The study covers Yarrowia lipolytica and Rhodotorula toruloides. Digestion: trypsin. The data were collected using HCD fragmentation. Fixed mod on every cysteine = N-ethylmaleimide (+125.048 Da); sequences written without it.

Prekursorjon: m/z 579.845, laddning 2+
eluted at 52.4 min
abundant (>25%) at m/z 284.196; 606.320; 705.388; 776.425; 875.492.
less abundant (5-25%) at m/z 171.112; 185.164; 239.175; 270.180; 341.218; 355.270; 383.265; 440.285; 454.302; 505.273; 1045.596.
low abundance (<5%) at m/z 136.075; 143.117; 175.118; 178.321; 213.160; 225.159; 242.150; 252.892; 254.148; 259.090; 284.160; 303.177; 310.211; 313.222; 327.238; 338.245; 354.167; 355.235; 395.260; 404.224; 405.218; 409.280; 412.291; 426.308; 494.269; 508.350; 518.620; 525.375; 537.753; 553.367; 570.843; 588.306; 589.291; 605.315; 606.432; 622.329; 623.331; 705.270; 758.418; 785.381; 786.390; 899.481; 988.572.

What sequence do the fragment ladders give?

The precursor m/z of 579.845 at charge 2+ translates to a neutral mass of 1157.675 Da.

Reading the y ions from the C-terminus, with water plus a proton (19.018) as the start:
y1 175.118: +156.100 = R
y? 303.177: +128.059 = a gap that fits Q, or A + G (order open)
y? 404.224: +101.047 = T
y? 505.273: +101.049 = T
y? 606.320: +101.047 = T
y? 705.388: +99.068 = V
y? 776.425: +71.037 = A
y? 875.492: +99.067 = V
y? 988.572: +113.080 = L/I
y? 1045.596: +57.024 = G
Beyond the last y ion, up to the whole peptide (MH+): 113.09 = L/I

For the b series, read from the N-terminus and start from a proton (1.007):
b2 171.112: +170.105 = a gap that fits A + V, or G + L/I (order open)
b3 284.196: +113.084 = L/I
b4 383.265: +99.069 = V
b5 454.302: +71.037 = A
b6 553.367: +99.065 = V

What the steps support is LGLVAVTTT{128.059}R; they leave the rest open. L = Leu or Ile.

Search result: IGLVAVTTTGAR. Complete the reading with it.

128.059 = GA (calculated 128.059)
Its calculated mass is 1157.677 Da, and the precursor gives 1157.675.

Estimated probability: 99%
Ion assignments: a(2) at 143.117, b(2) at 171.112, y(1) at 175.118, int. LV-CO at 185.164, int. LV at 213.160, int. GLV at 270.180, b(3) at 284.196, y(3) at 303.177, int. GLVA at 341.218, a(4) at 355.270, b(4) at 383.265, y(4) at 404.224, a(5) at 426.308, b(5) at 454.302, y(5) at 505.273, a(6) at 525.375, b(6) at 553.367, prec-H2O²⁺ at 570.843, y(6)-H2O at 588.306, y(6)-NH3 at 589.291, y(6) at 606.320, y(7) at 705.388, y(8)-H2O at 758.418, y(8) at 776.425, y(9) at 875.492, y(10) at 988.572, y(11) at 1045.596